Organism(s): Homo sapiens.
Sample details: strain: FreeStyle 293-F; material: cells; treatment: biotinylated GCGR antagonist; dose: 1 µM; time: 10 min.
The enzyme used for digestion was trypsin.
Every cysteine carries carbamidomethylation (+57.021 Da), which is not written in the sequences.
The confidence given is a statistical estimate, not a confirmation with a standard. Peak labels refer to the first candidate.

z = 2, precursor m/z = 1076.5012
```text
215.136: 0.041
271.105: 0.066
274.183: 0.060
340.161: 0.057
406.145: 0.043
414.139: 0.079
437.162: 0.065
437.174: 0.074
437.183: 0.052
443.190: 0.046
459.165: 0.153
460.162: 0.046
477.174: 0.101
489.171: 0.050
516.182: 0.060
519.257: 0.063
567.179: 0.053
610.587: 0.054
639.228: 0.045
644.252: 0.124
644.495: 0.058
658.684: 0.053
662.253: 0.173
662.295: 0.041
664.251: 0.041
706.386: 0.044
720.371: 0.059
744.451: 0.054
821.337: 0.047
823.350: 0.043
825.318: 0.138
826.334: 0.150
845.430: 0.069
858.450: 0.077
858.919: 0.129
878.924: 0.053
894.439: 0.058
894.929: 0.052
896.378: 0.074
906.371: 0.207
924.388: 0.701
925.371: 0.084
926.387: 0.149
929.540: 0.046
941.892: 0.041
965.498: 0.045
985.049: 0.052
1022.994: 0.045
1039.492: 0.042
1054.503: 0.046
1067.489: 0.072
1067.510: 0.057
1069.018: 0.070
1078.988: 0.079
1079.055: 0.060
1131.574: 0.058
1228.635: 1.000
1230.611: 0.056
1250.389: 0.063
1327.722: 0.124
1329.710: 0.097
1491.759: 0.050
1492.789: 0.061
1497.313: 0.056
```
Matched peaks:
274.18  y2
406.15  b4
459.17  b5-H2O
477.17  b5
516.18  b6-H2O
644.25  b8-H2O
662.25  b8
825.32  b9
906.37  b10-H2O
924.39  b10
1039.49  y20-NH3²⁺
1067.51  p-H2O²⁺
1131.57  y10
1228.64  y11
1327.72  y12
Candidate: GSCTAGGAYVPAMADENIIVR [strong]
Elemental formula: C90H146N26O31S2
Share of listed intensity explained: 50%
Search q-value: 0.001
Organism: Homo sapiens
Precursor neutral mass: 2150.988 Da
Order not shown by the fragments: G1-T4, G6-A8, A12-I19, V20-R21